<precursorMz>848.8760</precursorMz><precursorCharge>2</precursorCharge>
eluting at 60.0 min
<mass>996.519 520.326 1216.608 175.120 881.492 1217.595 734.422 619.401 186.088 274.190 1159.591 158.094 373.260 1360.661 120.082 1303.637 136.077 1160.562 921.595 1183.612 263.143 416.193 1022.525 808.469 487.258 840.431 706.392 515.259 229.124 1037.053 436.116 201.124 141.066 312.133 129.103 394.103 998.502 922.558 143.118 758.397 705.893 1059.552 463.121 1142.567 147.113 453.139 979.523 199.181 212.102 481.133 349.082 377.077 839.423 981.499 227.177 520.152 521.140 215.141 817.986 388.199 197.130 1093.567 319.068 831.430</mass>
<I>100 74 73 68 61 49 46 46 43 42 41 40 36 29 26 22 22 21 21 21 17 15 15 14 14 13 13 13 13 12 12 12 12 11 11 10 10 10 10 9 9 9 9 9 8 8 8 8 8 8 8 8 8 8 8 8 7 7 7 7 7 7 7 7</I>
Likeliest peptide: NAC(+47.98)GSGYDFDVFVVR (90%)
PTMs: trioxidation on C3; Calculated mass: 1695.7199 Da; Mass error: +10.3 ppm; Intensity explained: 64%; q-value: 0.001; Source protein: NADH dehydrogenase [ubiquinone] flavoprotein 1, mitochondrial (NDUFV1, P49821); Location: 185-199; Neutral mass: 1695.737 Da
Assignments:
Imm-F	120.082
Imm-Y	136.077
a2	158.094
y1	175.120
b2	186.088
y2	274.190
b3-18	319.068
y3	373.260
b4-17	377.077
b4	394.103
a5	453.139
b5-18	463.121
b5	481.133
b6-18	520.152
y4	520.326
b6-17	521.140
y5	619.401
y6	734.422
y7	881.492
y8	996.519
y9-17	1142.567
y9	1159.591
y10	1216.608
y11	1303.637
y12	1360.661

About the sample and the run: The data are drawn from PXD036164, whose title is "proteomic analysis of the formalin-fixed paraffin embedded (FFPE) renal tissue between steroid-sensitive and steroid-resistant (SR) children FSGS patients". The sample was obtained from Homo sapiens. Sample details: material: kidney biopsy, formalin-fixed paraffin-embedded; clinical group: focal segmental glomerulosclerosis (children). The protein sample was treated with trypsin for digestion. MS2 spectra: HCD, acquired on Q Exactive HF.